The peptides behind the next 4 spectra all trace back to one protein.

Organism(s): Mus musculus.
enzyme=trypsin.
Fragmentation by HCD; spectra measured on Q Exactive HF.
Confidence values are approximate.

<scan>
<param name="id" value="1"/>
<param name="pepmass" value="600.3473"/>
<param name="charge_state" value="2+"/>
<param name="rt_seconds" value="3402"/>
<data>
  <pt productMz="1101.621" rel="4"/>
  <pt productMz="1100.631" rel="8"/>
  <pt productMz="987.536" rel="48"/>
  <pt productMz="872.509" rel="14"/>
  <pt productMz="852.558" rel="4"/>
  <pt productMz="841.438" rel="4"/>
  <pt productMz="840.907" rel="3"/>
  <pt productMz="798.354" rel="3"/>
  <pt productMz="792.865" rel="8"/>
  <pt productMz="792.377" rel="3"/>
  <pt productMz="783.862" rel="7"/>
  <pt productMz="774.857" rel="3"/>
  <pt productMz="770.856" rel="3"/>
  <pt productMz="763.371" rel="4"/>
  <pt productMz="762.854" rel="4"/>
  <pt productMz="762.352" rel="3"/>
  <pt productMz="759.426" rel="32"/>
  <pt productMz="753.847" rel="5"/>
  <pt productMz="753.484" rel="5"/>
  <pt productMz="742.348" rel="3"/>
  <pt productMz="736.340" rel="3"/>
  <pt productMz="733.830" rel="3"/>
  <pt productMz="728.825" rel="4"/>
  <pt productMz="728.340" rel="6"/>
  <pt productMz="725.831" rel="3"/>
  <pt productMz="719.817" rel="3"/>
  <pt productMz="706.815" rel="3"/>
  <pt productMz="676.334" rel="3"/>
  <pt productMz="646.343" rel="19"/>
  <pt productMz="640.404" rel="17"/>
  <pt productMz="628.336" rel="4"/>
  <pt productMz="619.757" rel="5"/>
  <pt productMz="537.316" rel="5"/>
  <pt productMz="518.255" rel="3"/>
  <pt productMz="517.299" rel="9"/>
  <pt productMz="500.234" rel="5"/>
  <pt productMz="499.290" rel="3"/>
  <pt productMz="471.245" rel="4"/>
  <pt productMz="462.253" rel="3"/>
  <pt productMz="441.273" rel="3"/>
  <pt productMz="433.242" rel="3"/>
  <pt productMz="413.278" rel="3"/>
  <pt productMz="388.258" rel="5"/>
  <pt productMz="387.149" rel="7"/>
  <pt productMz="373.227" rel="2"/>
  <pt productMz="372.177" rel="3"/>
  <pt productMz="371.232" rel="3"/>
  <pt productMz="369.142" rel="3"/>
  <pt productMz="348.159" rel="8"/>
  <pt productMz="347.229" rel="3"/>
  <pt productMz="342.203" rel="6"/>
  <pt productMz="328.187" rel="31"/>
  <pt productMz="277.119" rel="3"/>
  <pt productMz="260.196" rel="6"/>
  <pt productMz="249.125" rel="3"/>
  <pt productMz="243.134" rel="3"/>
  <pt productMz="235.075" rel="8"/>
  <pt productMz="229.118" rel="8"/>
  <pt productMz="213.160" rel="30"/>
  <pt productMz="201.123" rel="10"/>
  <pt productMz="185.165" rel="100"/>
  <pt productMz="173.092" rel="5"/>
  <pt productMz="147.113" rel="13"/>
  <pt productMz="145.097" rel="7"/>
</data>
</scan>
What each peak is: 147.113 = y1 | 185.165 = a2 | 201.123 = internal LD-CO | 213.160 = b2 | 229.118 = internal LD | 243.134 = internal IE | 260.196 = y2 | 328.187 = b3 | 342.203 = internal LDI | 369.142 = internal EEQ-H2O | 371.232 = y3-NH3 | 372.177 = internal IEE | 387.149 = internal EEQ | 388.258 = y3 | 413.278 = a4 | 441.273 = b4 | 471.245 = internal DIIE | 499.290 = y4-H2O | 500.234 = internal IEEQ | 517.299 = y4 | 628.336 = y5-H2O | 646.343 = y5 | 759.426 = y6 | 872.509 = y7 | 987.536 = y8 | 1100.631 = y9
Hits: {"VLDIIEEQIK": "99%"}

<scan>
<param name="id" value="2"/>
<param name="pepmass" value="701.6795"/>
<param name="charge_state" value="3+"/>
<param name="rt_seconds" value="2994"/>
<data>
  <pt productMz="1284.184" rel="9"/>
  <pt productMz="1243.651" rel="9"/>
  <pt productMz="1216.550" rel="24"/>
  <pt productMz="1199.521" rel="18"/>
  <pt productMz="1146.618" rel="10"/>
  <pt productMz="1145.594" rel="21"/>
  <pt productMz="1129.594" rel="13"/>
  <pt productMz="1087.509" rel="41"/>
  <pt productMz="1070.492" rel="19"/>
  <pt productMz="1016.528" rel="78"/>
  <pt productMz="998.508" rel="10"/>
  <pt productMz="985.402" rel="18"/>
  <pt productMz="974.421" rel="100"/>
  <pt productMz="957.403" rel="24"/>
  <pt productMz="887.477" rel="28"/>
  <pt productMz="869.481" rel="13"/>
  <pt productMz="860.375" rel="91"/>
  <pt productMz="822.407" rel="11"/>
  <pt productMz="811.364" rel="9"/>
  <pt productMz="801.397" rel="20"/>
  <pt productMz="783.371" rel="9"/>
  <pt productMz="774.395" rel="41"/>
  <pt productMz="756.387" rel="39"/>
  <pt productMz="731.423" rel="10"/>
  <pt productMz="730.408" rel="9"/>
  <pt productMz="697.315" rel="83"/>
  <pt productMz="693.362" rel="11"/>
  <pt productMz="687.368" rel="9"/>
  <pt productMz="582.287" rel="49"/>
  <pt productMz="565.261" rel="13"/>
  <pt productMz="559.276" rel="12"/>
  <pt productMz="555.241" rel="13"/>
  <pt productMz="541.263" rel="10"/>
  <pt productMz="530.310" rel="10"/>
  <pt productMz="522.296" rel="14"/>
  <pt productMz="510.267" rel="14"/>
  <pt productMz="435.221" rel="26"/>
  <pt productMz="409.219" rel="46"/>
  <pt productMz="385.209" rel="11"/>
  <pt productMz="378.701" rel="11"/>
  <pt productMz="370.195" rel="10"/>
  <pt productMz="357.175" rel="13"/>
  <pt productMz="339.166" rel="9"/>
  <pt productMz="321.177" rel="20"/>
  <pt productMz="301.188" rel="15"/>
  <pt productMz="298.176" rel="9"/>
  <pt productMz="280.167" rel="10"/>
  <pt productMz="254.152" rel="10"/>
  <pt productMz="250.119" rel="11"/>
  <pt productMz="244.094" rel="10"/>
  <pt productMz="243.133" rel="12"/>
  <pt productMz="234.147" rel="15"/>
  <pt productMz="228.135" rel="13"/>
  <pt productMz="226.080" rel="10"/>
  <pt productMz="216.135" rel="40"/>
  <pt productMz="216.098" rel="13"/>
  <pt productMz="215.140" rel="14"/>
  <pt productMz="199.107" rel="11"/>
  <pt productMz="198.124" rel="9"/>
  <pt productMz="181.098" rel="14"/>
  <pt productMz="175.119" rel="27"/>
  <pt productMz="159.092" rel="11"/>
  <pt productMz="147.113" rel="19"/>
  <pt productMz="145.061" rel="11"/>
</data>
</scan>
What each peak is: 147.113 = y1 | 198.124 = b2-H2O | 199.107 = b2-NH3 | 215.140 = internal IE-CO | 216.135 = b2 | 228.135 = internal LN | 234.147 = y2 | 243.133 = internal IE | 280.167 = internal PTV-H2O | 298.176 = internal PTV | 321.177 = y3 | 339.166 = internal ELN-H2O | 357.175 = internal ELN | 378.701 = b8-H2O++ | 385.209 = internal PTVS | 435.221 = y4 | 559.276 = internal PTVSSS | 565.261 = y5-NH3 | 582.287 = y5 | 687.368 = b7 | 697.315 = y6 | 756.387 = b8-H2O | 774.395 = b8 | 860.375 = y7 | 869.481 = b9-H2O | 887.477 = b9 | 957.403 = y8-NH3 | 974.421 = y8 | 998.508 = b10-H2O | 1016.528 = b10 | 1070.492 = y9-NH3 | 1087.509 = y9 | 1129.594 = b11 | 1199.521 = y10-NH3 | 1216.550 = y10 | 1243.651 = b12
Hits: {"SKPTVSSSIELNYDFNSSK": "99%"}

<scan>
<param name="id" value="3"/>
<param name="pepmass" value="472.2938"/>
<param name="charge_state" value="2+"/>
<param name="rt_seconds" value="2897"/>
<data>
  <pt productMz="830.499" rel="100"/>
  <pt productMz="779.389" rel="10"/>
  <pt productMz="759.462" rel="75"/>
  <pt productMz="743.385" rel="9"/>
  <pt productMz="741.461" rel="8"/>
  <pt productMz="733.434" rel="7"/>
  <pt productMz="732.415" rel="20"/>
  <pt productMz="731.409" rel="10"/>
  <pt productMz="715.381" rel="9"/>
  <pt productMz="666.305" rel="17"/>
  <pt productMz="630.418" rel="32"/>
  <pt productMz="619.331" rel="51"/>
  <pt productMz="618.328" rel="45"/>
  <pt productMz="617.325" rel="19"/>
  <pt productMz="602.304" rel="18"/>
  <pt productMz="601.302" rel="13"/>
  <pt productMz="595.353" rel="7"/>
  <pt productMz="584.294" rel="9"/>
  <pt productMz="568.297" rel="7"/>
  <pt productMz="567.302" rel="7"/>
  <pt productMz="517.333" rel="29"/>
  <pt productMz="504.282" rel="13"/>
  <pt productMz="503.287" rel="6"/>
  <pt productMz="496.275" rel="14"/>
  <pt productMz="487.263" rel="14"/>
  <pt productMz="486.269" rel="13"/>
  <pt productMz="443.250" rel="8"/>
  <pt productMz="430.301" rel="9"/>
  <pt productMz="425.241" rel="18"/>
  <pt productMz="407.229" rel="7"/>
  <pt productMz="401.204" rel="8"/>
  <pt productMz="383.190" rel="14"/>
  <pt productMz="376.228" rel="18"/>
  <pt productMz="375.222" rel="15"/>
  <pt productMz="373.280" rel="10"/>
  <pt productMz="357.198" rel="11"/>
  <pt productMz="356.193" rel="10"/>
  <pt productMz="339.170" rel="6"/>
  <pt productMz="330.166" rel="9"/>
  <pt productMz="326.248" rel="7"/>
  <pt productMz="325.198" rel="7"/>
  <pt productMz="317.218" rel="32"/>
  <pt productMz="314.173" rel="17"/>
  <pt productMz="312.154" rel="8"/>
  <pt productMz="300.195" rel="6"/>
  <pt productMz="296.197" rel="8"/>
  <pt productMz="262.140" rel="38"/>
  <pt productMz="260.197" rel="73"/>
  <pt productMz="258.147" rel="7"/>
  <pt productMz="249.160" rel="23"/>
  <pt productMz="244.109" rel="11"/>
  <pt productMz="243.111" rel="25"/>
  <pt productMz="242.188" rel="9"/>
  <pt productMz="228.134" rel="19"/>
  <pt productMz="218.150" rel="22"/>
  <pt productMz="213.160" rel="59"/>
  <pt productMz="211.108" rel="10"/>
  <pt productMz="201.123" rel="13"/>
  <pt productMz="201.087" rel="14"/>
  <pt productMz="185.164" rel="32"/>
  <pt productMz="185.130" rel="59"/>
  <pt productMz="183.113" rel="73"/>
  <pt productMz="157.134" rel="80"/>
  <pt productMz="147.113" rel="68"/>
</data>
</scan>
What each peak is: 147.113 = y1 | 157.134 = a2 | 185.130 = b2 | 201.123 = y2-NH3 | 218.150 = y2 | 300.195 = y3-NH3 | 312.154 = internal ELS-H2O | 314.173 = b3 | 317.218 = y3 | 330.166 = internal ELS | 401.204 = internal AELS | 430.301 = y4 | 443.250 = internal ELSI | 496.275 = b5-H2O | 517.333 = y5 | 630.418 = y6 | 759.462 = y7 | 830.499 = y8
Hits: {"IAELSIVAK": "99%"}

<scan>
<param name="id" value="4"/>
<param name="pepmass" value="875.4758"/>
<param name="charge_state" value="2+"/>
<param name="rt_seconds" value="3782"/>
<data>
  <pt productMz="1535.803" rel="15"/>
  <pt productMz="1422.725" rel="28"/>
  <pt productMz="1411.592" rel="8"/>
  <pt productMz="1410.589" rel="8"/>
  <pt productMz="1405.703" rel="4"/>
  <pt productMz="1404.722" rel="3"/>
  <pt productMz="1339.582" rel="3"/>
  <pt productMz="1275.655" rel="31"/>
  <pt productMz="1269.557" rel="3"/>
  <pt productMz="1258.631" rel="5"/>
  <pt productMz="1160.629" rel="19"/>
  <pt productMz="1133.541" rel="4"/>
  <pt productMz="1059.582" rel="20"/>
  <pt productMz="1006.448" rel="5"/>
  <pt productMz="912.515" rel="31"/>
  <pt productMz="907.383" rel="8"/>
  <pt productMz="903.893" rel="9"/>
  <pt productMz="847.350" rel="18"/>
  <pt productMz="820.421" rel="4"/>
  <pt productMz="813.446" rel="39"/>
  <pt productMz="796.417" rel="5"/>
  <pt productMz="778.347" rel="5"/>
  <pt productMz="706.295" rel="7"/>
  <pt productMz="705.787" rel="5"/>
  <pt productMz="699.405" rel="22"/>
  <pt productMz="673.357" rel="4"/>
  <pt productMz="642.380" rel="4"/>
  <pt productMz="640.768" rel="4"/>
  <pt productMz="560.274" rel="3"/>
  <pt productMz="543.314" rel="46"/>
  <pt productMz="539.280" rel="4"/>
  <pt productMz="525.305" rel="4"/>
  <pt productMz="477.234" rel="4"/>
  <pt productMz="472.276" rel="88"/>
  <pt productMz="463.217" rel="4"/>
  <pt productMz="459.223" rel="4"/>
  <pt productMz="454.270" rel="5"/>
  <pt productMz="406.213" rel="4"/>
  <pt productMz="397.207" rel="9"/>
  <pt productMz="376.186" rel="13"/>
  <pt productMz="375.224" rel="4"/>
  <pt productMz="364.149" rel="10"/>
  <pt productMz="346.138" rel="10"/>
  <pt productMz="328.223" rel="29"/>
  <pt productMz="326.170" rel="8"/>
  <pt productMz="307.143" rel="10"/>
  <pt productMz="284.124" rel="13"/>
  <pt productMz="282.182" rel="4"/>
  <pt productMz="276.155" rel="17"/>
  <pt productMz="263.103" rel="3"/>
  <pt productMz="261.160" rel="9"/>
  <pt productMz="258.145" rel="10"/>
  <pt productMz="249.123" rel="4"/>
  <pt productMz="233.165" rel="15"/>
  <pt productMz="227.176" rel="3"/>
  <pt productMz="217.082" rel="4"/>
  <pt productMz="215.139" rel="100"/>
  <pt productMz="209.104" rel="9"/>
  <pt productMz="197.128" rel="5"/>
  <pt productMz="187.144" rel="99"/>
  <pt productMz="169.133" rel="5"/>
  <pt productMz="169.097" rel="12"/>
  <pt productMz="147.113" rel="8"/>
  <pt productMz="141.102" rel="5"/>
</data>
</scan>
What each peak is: 141.102 = internal AP-CO | 147.113 = y1 | 169.097 = internal AP | 187.144 = a2 | 197.128 = b2-H2O | 215.139 = b2 | 217.082 = internal DT | 227.176 = internal IL | 233.165 = internal LF-CO | 249.123 = internal TF | 258.145 = y2-H2O | 261.160 = internal LF | 263.103 = internal FD | 276.155 = y2 | 326.170 = internal PVE | 328.223 = b3 | 346.138 = internal FDT-H2O | 364.149 = internal FDT | 375.224 = y3 | 376.186 = internal LFD | 397.207 = internal APVE | 454.270 = y4-H2O | 463.217 = internal DTFV | 472.276 = y4 | 477.234 = internal LFDT | 525.305 = y5-H2O | 543.314 = y5 | 642.380 = y6 | 673.357 = b6-H2O | 699.405 = y7 | 796.417 = y8-NH3 | 813.446 = y8 | 820.421 = b7-H2O | 912.515 = y9 | 1059.582 = y10 | 1160.629 = y11 | 1258.631 = y12-NH3 | 1275.655 = y12 | 1404.722 = y13-H2O | 1405.703 = y13-NH3 | 1422.725 = y13 | 1535.803 = y14
Hits: {"TILFDTFVNGVAPVEK": "99%"}
Likely also present: AHC(cam)LSEVEHDTMPADLPAIAADFVEDQEVC(cam)K [z=4] - 209.104 = b2 | 307.143 = y2 | 406.213 = y3 | 907.383 = y7 | 1006.448 = y8 | 1339.582 = y11

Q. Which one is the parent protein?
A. Apolipoprotein B-100 (Apob, E9Q414).